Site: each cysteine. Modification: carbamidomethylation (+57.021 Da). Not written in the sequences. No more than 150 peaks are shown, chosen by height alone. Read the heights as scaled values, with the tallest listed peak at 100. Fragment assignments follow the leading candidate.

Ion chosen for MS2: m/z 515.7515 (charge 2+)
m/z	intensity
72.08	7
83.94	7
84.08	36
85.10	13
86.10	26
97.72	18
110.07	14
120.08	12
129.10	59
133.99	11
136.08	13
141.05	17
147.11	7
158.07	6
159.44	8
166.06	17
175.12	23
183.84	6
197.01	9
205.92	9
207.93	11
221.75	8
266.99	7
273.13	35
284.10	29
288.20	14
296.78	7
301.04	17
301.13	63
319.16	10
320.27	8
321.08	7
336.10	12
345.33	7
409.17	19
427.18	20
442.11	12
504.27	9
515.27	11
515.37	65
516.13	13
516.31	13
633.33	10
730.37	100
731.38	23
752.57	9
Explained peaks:
175.12,y(1) +R
288.20,y(2) +I
633.33,y(5) +SEE
730.37,y(6) +P
301.13,b(2) +YH
273.13,a(2)
86.10,imm L/I
110.07,imm H
136.08,imm Y
731.38,y(6)+i
Best match: YHPSEEIR
ID confidence: high
Elemental formula: C45H67N13O15
Monoisotopic mass: 1029.4880 Da
Explained intensity: 37%
Backbone bonds with an ion: 4 of 7
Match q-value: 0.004

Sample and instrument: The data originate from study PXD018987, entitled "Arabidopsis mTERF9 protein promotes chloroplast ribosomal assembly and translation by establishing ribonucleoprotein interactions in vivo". Derived from Arabidopsis thaliana. The protein sample was treated with trypsin for digestion. The experiment used Q Exactive as its mass spectrometer.